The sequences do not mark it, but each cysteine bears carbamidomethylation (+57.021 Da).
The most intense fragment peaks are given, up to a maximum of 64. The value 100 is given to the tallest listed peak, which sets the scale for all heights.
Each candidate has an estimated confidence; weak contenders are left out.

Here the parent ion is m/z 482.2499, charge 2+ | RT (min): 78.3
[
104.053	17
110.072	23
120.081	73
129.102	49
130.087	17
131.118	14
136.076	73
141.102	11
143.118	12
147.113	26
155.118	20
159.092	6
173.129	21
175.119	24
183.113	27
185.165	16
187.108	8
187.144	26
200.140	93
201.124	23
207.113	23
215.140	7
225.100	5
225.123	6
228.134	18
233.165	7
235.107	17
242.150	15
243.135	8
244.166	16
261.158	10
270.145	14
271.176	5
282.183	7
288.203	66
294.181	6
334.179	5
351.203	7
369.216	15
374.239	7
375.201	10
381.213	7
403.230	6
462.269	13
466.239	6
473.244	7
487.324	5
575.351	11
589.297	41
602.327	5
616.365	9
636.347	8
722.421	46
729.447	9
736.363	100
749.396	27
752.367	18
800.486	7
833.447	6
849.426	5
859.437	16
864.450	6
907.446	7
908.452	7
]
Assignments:
| m/z | ion |
|---|---|
| 175.119 | y1 +R |
| 288.203 | y2 +L |
| 403.230 | y3 +D |
| 589.297 | y5 +GE |
| 736.363 | y6 +F |
| 228.134 | b2 +NL |
| 375.201 | b3 +F |
| 271.176 | y2-17 |
| 200.140 | a2 |
| 473.244 | p-18^2 |
| 120.081 | Imm-F |
Assignment: NLFGEDLR
Conf.: confident, 99%
PTMs: none
Formula: C42H66N12O14
Intensity explained: 36%
Cleavages seen: 5 of 7
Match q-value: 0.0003
Measured neutral mass: 962.485 Da

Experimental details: enzyme=trypsin. The technique used to fragment the peptides was HCD.